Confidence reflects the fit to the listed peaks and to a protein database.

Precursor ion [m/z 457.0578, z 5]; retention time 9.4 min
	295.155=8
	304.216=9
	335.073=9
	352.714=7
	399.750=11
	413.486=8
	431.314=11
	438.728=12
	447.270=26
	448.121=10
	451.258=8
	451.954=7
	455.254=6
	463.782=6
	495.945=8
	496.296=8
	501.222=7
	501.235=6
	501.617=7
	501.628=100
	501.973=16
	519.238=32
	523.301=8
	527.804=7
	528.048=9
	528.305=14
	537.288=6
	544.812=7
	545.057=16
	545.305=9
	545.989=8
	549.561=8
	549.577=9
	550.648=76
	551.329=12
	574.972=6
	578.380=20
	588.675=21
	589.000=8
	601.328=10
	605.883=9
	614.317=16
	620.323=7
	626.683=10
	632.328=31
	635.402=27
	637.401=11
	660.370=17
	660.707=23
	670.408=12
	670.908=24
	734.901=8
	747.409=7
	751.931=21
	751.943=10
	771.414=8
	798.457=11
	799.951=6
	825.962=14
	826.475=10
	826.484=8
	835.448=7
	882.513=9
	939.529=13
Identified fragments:
- y3, 431.314
- y4, 578.380
- y5, 635.402
- y6, 798.457
- y7(2+), 463.782
- y9(2+), 605.883
- y10(2+), 670.408
- y10(3+), 447.270
- y11(2+), 751.931
- y11(3+), 501.628
- y12(3+), 550.648
- y14(2+), 939.529
- y14(3+), 626.683
- y15(3+), 660.370
- b5, 519.238
- b6, 632.328
- b5-18, 501.235
- b6-18, 614.317
- y15(3+)+i, 660.707
Shortlist:
1. SSKTDLFYERKKYGFKKR | high
PTMs: none; Chemical formula: C105H165N29O28; Calculated mass: 2280.2379 Da; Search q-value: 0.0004; Source protein: PHD finger-like domain-containing protein 5A (Phf5a, P83870); Residues: 93-110; Protein's organism: Mus musculus; Neutral mass: 2280.253 Da; Residues whose order the peaks leave open: S1-K3, R10-K11, K16-R18

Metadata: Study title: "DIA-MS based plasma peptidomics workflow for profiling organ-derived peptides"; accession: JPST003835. The sample was taken from Mus musculus. Experimental condition: material: liver; extract: endogenous peptide extract. There was no protease digestion in this experiment. Data acquired on timsTOF HT.